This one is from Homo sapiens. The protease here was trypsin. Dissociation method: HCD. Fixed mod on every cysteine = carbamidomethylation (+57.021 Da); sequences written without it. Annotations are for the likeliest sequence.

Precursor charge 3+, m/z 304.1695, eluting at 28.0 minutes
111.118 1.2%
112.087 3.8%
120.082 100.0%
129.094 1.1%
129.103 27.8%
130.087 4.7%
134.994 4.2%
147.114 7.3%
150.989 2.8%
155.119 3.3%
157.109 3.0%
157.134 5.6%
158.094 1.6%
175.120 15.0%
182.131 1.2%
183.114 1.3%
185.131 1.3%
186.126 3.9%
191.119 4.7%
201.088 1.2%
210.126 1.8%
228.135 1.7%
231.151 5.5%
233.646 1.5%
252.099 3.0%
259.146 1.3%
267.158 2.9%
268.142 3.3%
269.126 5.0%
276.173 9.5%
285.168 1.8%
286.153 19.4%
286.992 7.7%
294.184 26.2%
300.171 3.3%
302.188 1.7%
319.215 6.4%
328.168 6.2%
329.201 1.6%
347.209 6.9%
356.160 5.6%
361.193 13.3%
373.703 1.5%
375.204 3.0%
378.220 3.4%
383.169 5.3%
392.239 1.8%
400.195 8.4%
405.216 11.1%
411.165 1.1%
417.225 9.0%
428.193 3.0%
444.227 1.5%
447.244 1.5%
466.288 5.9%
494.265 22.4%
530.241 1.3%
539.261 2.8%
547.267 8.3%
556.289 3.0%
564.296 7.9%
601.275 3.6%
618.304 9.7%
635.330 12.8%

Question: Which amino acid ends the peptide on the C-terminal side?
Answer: Arginine, R.

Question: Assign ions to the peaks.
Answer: {"y1+": 175.12, "y3+": 417.23, "y4+": 564.30, "y5+": 635.33, "b2+": 276.17, "b3+": 347.21, "y1-H2O+": 157.11, "y1-NH3+": 158.09, "y2-H2O+": 285.17, "y2-NH3+": 286.15, "y3-NH3+": 400.20, "y4-NH3+": 547.27, "y5-NH3+": 618.30, "y6-NH3++": 373.70, "b2-NH3+": 259.15, "b3-H2O+": 329.20, "a3+": 319.22, "imm R-NH3": 112.09, "imm F": 120.08}

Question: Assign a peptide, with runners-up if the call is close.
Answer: {"FKAFNQR": 0.95}

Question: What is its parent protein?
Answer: Cytochrome P450 1A2 (CYP1A2, P05177), residues 253 to 259.

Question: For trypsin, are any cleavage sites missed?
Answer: Cleavage did not occur after K2; the total is 1.